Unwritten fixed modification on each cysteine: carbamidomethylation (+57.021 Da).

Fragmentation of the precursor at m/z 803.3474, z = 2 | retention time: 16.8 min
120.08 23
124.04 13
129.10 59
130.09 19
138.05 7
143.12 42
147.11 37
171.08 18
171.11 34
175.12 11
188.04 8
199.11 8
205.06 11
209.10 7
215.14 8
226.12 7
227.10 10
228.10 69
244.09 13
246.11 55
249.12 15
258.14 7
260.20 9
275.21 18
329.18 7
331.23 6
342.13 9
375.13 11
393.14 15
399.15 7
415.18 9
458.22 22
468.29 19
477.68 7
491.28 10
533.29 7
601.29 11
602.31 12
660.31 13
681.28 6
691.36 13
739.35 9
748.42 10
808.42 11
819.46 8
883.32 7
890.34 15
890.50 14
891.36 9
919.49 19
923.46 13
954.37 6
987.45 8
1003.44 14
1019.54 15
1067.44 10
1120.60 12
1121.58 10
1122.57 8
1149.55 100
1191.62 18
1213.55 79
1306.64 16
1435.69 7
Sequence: STGM(ox)PEDM(ox)QEHAIK
ID confidence: confident
Could also be: n/a
Modified residues: oxidation on M4 and oxidation on M8
Molecular formula: C64H104N18O26S2
Explained intensity: 47%
Bonds covered: 7 of 13
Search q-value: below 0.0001
Protein match: Dynein light chain (c3412_g1_i1, A0A146MGF5)
Location: 10-23
Protein's organism: Schistosoma mansoni
Measured neutral mass: 1604.680 Da
Order taken from the database: S1-G3, P5-E6, D7-E10
Ions assigned:
| m/z | ion |
|---|---|
| 1149.55 | y10-CH4SO |
| 1213.55 | y10 |
| 228.10 | b3-H2O |
| 129.10 | y1-H2O |
| 246.11 | b3 |
| 147.11 | y1 |
| 130.09 | y1-NH3 |
| 468.29 | y4 |
| 171.08 | b2-H2O |
| 393.14 | b4 |
| 808.42 | y7-CH4SO |
| 375.13 | b4-H2O |
| 342.13 | int(PED) |
| 260.20 | y2 |
| 987.45 | y8 |
| 331.23 | y3 |
Likely interfering peptide: AVEDATEAAKETDKK, charge 2, m/z 803.40; its peaks: b2 171.11, y2 275.21, b4 415.18, y4 491.28, y6 748.42, y7 819.46, y11 1191.62, y12 1306.64, y13 1435.69

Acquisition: The sample was obtained from Schistosoma mansoni. Recorded for this sample: material: male head; time: adult, 45 days after mouse infection; sex: male. The proteins underwent trypsin digestion.